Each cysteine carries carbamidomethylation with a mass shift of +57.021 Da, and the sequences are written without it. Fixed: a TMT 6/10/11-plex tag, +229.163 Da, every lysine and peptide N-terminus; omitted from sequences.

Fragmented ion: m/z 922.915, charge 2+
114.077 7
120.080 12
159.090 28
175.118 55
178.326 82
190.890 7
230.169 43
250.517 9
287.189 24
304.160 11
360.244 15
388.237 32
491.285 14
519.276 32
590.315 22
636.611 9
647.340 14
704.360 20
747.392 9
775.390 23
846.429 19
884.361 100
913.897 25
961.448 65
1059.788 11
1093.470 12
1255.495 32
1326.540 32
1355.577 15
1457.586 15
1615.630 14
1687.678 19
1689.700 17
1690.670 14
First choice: GTMAGGAADCSFWER
Assignment confidence: very high
Monoisotopic mass: 1843.8184 Da
Explained intensity: 77%
Protein match: Proteasome subunit beta type-5 (PSMB5, P28074)
Position in protein: 102-116
Organism: Homo sapiens
Peptide ends: one end was not made by the enzyme
Ions assigned:
Imm-F 120.080
Imm-W 159.090
y1 175.118
intact tag 230.169
b1 287.189
y2 304.160
a2 360.244
b2 388.237
a3 491.285
b3 519.276
b4 590.315
b5 647.340
b6 704.360
a7 747.392
b7 775.390
b8 846.429
y6 884.361
parent-H2O^2 913.897
b9 961.448
y11 1255.495
y12 1326.540
b12 1355.577
y13 1457.586

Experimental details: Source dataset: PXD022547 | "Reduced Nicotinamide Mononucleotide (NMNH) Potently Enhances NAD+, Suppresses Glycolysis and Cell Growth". The sample derives from Homo sapiens. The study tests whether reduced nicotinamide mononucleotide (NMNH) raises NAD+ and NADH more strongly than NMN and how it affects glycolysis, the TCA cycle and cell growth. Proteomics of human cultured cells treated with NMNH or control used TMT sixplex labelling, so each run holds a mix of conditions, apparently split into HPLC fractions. Conditions of this sample: material: cultured cells. Proteins were proteolysed with trypsin. MS instrument: Orbitrap Fusion Lumos | fragmentation: HCD.